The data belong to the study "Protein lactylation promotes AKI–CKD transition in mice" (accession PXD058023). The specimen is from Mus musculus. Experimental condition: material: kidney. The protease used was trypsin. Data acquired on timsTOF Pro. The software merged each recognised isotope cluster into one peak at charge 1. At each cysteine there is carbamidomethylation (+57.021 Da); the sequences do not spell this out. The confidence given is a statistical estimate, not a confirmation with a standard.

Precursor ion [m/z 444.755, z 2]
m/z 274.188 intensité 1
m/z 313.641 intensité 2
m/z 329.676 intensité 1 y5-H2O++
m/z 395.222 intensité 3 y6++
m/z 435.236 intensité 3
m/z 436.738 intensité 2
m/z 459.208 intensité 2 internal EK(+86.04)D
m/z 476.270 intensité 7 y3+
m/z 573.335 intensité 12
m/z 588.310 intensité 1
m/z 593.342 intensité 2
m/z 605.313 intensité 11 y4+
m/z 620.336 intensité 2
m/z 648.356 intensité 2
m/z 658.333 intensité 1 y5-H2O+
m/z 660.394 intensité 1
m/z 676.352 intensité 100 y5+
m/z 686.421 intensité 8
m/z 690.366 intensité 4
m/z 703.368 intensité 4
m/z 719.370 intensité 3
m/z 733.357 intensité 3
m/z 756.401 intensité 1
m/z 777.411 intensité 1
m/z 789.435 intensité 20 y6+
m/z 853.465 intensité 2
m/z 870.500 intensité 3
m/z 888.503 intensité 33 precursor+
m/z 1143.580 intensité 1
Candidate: VIAEK(+86.04)DK [fair]; alternatively VIAEKDK(+86.04) [speculative]
Source protein: Kinectin (Ktn1, Q61595)
Position in protein: 611-617
Protein's organism: Mus musculus